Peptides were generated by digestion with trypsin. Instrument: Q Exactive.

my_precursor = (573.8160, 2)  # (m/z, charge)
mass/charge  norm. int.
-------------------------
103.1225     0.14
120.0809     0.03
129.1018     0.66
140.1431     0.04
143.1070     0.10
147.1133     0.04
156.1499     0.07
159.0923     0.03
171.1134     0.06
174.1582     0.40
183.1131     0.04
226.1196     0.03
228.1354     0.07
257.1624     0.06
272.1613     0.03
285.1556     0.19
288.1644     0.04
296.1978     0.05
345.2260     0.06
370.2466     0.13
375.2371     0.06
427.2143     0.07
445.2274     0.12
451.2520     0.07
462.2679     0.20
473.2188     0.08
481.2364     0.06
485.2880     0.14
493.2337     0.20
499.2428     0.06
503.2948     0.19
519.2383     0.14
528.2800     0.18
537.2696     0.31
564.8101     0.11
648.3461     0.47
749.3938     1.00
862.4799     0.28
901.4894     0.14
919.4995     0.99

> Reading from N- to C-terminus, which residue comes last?
Arginine, i.e. R.

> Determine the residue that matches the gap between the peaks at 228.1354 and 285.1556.
Peak-to-peak difference 57.0202; matches glycine (G), residue mass 57.0215.

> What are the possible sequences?
GGIGLTWSSIR (prob. 0.99)

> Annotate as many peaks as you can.
749.39: y(6)
919.50: y(8)
648.35: y(5)
862.48: y(7)
462.27: y(4)
285.16: b(4)
901.49: y(8)-18
564.81: precursor-18(2+)
228.14: b(3)
451.25: y(8)-18(2+)
375.24: y(3)
257.16: a(4)
171.11: internal-GI
272.16: internal-GLT
159.09: Imm-W

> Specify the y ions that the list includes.
y3, y4, y5, y6, y7 and y8.

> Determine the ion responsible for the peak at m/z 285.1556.
mz=285.1556; ion=b(4); description=the first 4 residues (GGIG), charge 1+

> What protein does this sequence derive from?
Lysophospholipase 3 (PLB3, Q08108), residues 243 to 253.

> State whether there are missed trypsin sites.
No missed sites.